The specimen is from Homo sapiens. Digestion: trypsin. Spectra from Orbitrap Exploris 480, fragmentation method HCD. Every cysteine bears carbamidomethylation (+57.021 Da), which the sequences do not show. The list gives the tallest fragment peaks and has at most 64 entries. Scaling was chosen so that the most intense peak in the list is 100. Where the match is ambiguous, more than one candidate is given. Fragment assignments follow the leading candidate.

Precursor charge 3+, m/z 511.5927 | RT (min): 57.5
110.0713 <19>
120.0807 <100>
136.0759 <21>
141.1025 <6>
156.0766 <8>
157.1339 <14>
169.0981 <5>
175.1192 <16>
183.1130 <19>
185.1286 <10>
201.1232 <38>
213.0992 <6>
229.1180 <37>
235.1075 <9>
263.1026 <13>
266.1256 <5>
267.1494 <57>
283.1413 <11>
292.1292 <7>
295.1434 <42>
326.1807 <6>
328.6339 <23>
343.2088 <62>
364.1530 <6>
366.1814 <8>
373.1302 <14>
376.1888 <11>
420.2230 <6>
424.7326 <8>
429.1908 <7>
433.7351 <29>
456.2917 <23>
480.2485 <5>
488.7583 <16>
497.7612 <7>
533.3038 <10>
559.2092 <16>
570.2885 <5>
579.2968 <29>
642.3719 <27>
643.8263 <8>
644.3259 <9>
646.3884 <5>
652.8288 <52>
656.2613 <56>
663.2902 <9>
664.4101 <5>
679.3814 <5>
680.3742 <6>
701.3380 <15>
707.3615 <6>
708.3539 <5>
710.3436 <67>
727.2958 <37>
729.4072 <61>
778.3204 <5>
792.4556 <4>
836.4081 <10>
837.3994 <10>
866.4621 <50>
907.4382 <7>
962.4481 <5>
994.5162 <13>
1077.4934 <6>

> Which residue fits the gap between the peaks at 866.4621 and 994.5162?
Observed difference: 128.0541. Matching residue: glutamine (Q). Residue mass: 128.0586.

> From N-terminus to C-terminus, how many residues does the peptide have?
It contains 12 residues.

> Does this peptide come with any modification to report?
Negative.

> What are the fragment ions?
175.1192 -> y1, 343.2088 -> y3, 456.2917 -> y4, 642.3719 -> y5, 729.4072 -> y6, 866.4621 -> y7, 433.7351 -> y7²⁺, 994.5162 -> y8, 497.7612 -> y8²⁺, 579.2968 -> y9²⁺, 652.8288 -> y10²⁺, 710.3436 -> y11²⁺, 229.1180 -> b2, 376.1888 -> b3, 326.1807 -> y3-NH3, 424.7326 -> y7-H2O²⁺, 488.7583 -> y8-H2O²⁺, 570.2885 -> y9-H2O²⁺, 643.8263 -> y10-H2O²⁺, 701.3380 -> y11-H2O²⁺, 201.1232 -> a2, 141.1025 -> PA-CO internal, 169.0981 -> PA internal, 235.1075 -> DF-CO internal, 263.1026 -> DF internal, 266.1256 -> QH internal, 292.1292 -> YQ internal, 429.1908 -> YQH internal, 110.0713 -> immonium H, 120.0807 -> immonium F, 136.0759 -> immonium Y, 644.3259 -> y10-H2O²⁺ M+1

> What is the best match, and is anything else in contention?
* LDFYQHSWLPAR	high, 99%

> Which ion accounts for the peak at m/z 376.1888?
m/z 376.1888 is labelled b3, which refers to the first 3 residues (LDF), charge 1+.

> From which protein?
MYG1 exonuclease (MYG1, Q9HB07), residues 232 to 243.

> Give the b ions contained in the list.
b2 and b3.

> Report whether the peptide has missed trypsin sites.
No missed cleavages.